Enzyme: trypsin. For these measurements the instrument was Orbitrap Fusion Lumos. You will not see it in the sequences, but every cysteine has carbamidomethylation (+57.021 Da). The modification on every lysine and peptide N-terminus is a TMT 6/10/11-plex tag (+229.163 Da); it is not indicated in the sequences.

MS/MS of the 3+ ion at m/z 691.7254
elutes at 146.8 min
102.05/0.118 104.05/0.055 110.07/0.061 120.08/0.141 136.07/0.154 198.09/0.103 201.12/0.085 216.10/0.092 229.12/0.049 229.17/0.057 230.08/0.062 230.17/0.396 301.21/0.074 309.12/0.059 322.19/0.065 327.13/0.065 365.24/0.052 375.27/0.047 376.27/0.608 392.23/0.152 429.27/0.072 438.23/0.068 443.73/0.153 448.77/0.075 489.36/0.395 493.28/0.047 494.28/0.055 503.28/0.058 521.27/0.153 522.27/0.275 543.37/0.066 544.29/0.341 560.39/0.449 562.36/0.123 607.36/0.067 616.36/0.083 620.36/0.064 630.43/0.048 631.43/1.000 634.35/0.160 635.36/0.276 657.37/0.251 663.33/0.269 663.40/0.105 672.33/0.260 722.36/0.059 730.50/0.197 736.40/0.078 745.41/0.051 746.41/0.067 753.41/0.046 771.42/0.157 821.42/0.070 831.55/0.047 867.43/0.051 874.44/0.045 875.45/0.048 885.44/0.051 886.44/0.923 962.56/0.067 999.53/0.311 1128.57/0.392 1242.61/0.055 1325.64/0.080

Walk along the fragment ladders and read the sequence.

Neutral precursor mass: 2072.154 Da, from m/z 691.7254 at charge 3+.

y ions read from the C-terminal end; the starting point is water plus a proton (19.018):
y1 376.27: +357.25 = K(+229.16)
y2 489.36: +113.09 = L/I
y3 560.39: +71.03 = A
y4 631.43: +71.04 = A
y5 730.50: +99.07 = V
y6 831.55: +101.05 = T
Remaining mass between the last y ion and MH+: 1241.61 = residues left unassigned

b ions, from the N-terminus, starting at a proton (1.007):
b1 301.21: +300.20 = A with the terminal +229.16
b2 429.27: +128.06 = Q
b3 544.29: +115.02 = D
b4 657.37: +113.08 = L/I
b5 771.42: +114.05 = N
b6 886.44: +115.02 = D
b7 999.53: +113.09 = L/I
b8 1128.57: +129.04 = E
b9 1242.61: +114.04 = N

The peptide in the match is AQDLNDLENTVAALK, at 2072.152 Da by calculation. These steps cannot tell L from I.

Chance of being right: 0.99
Interpreted peaks: immonium E = 102.05; int NT-H2O = 198.09; int TV = 201.12; int NT = 216.10; int DL = 229.12; int ND = 230.08; tag ion = 230.17; b1 = 301.21; y1 = 376.27; b2 = 429.27; y2 = 489.36; y3-NH3 = 543.37; b3 = 544.29; y3 = 560.39; y4 = 631.43; b4 = 657.37; y5 = 730.50; b5-H2O = 753.41; b5 = 771.42; y6 = 831.55; b6 = 886.44; b7 = 999.53; b8 = 1128.57; b9 = 1242.61; b10-H2O = 1325.64